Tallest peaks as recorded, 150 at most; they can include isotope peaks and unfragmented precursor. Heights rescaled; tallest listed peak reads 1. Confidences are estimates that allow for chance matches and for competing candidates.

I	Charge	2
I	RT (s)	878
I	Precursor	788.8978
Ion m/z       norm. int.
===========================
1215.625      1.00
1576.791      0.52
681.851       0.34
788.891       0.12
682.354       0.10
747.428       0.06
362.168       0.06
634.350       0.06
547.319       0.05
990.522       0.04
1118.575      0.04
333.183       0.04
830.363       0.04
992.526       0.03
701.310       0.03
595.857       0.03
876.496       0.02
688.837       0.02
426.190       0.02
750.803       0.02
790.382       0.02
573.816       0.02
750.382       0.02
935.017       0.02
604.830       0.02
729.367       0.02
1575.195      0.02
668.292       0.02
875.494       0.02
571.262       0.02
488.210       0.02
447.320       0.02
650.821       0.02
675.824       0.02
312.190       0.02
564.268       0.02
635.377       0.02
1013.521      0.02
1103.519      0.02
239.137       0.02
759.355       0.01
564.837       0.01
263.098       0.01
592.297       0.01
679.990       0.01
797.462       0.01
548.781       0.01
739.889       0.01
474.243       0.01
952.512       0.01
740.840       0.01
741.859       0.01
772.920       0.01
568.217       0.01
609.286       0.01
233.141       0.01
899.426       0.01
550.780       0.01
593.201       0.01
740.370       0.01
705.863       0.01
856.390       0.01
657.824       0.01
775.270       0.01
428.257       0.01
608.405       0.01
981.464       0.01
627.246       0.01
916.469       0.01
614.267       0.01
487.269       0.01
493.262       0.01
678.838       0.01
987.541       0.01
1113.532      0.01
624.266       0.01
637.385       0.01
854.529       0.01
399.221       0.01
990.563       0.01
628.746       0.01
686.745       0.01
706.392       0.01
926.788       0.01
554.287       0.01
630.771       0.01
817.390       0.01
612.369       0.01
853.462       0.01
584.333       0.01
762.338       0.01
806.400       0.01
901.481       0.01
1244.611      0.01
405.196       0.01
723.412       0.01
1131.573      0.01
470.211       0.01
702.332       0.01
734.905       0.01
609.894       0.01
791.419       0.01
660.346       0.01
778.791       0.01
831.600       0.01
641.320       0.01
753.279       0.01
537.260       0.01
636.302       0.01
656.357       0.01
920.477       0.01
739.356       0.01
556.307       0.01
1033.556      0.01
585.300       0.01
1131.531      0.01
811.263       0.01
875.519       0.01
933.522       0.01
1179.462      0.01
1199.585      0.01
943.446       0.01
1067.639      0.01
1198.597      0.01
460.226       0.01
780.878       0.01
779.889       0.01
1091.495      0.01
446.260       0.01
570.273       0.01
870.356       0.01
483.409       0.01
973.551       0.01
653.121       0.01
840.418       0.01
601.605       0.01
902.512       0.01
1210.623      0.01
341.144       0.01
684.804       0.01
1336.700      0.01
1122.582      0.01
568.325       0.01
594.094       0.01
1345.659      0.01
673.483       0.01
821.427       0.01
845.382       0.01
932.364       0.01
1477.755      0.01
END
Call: no confident match
Observed mass: 1575.781 Da

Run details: Sample organism: Homo sapiens. Cleaved with trypsin. Precursors were fragmented using CID; instrument: timsTOF Pro.